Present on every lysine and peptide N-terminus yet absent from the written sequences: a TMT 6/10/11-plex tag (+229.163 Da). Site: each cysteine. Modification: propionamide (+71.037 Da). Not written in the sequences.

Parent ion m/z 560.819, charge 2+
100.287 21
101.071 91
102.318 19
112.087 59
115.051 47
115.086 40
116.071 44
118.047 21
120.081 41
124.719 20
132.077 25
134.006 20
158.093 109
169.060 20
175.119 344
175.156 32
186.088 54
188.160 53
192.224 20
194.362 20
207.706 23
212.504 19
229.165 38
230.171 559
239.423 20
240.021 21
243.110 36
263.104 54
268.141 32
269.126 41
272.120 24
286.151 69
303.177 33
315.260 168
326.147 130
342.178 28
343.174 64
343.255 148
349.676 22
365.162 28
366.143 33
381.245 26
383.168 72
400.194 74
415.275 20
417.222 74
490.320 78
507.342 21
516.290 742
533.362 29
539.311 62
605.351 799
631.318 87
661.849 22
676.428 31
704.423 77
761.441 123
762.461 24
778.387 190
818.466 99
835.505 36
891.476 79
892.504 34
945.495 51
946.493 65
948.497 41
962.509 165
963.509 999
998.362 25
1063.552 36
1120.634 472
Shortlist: {"LFDVGGQR": "99%"}
Calculated monoisotopic mass: 1119.6239 Da; Share of listed intensity explained: 65%; Bond coverage: 7 of 7; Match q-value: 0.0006; Protein: Guanine nucleotide-binding protein G(o) subunit alpha (Gnao1, P18872); Residues: 199-206; Residues whose order the peaks leave open: none
Peak labels: 175.119 y1, 303.177 y2, 417.222 y4, 516.290 y5, 631.318 y6, 778.387 y7, 343.255 b1, 490.320 b2, 605.351 b3, 704.423 b4, 761.441 b5, 818.466 b6, 158.093 y1-NH3, 286.151 y2-NH3, 343.174 y3-NH3, 400.194 y4-NH3, 315.260 a1, 676.428 a4, 1120.634 precursor, 115.051 internal-GG, 186.088 internal-GQ, 243.110 internal-GGQ, 263.104 internal-FD, 342.178 internal-VGGQ, 101.071 imm. Q, 112.087 imm. R-NH3, 120.081 imm. F, 230.171 whole tag

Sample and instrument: The origin of the sample is Mus musculus. Sample details: material: brain myelin; mixed conditions: wild type and FA2H knockout at 6, 13 and 17 months. Digest: trypsin. The mass spectrometer was LTQ Orbitrap Velos. These are deconvoluted peaks, so an ion of higher charge, the precursor included, can appear at its 1+ m/z.